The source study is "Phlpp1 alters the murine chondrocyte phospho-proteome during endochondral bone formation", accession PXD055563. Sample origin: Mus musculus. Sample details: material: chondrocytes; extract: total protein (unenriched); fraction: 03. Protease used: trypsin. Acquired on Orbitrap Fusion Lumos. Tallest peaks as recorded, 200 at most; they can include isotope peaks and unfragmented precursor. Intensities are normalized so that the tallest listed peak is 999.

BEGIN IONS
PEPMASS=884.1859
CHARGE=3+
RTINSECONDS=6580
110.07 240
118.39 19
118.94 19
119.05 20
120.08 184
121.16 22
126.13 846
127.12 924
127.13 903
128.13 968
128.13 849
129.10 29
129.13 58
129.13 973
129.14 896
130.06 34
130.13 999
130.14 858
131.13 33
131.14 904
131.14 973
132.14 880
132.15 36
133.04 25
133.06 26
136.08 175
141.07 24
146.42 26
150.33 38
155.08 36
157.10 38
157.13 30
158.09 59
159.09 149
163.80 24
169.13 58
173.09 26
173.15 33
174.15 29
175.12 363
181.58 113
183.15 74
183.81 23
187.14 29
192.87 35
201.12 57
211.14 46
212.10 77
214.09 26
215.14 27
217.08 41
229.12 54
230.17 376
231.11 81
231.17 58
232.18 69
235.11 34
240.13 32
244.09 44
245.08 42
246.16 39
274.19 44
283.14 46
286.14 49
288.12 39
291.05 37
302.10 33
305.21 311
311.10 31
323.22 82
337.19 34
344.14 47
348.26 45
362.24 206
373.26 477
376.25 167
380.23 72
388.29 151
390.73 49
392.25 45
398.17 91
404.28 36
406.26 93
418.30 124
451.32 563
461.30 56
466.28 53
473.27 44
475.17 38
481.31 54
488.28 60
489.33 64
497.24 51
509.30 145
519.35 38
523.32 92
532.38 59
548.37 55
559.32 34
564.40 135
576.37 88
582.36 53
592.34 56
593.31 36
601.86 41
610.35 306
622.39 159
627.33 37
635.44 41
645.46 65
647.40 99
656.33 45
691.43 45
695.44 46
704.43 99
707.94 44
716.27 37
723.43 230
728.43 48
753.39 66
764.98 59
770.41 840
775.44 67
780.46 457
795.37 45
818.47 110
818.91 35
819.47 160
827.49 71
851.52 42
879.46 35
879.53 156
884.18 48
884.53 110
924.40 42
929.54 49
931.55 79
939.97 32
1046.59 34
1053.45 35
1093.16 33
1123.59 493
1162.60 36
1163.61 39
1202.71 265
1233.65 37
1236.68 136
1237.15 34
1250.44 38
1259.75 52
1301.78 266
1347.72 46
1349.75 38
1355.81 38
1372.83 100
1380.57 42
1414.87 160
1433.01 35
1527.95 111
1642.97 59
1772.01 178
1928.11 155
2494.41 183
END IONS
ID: (+304.21)-GFTLGVEDILVK(+304.21)PNADVVR
Estimated confidence: high, 99%
Formula: C108[13C]14H202N26[15N]4O34; Mass error: +0.3 ppm; Explained intensity: 73%; Cleavages seen: 18 of 18; Protein match: DNA-directed RNA polymerase I subunit RPA1 (Polr1a, O35134); Taxon: Mus musculus
Labelled peaks: 120.08 immonium F, 126.13 tag reporter, 127.12 tag reporter, 127.13 tag reporter, 128.13 tag reporter, 128.13 tag reporter, 129.10 internal GV-CO, 129.13 tag reporter, 129.13 tag reporter, 129.14 tag reporter, 130.13 tag reporter, 130.14 tag reporter, 131.13 tag reporter, 131.14 tag reporter, 131.14 tag reporter, 132.14 tag reporter, 132.15 tag reporter, 157.10 internal GV, 158.09 y(1)-NH3, 175.12 y(1), 187.14 internal TL-CO, 201.12 internal VE-CO, 212.10 internal PN, 215.14 internal TL, 217.08 internal ED-CO, 229.12 internal VE, 245.08 internal ED, 274.19 y(2), 283.14 internal PNA, 286.14 internal GVE, 305.21 whole tag, 337.19 y(6) 2+, 344.14 internal VED, 362.24 b(1), 373.26 y(3), 398.17 internal PNAD, 481.31 a(2), 488.28 y(4), 497.24 internal PNADV, 509.30 b(2), 532.38 internal VK(+304.21), 559.32 y(5), 582.36 a(3), 592.34 b(3)-H2O, 601.86 y(8) 2+, 610.35 b(3), 645.46 internal LVK(+304.21), 656.33 y(6)-NH3, 695.44 a(4), 707.94 y(10) 2+, 723.43 b(4), 753.39 y(7)-NH3, 770.41 y(7), 780.46 b(5), 851.52 a(6), 879.53 b(6), 884.18 precursor 3+, 1123.59 b(8), 1202.71 y(8), 1236.68 b(9), 1301.78 y(9), 1349.75 b(10), 1414.87 y(10), 1527.95 y(11), 1642.97 y(12), 1772.01 y(13), 1928.11 y(15)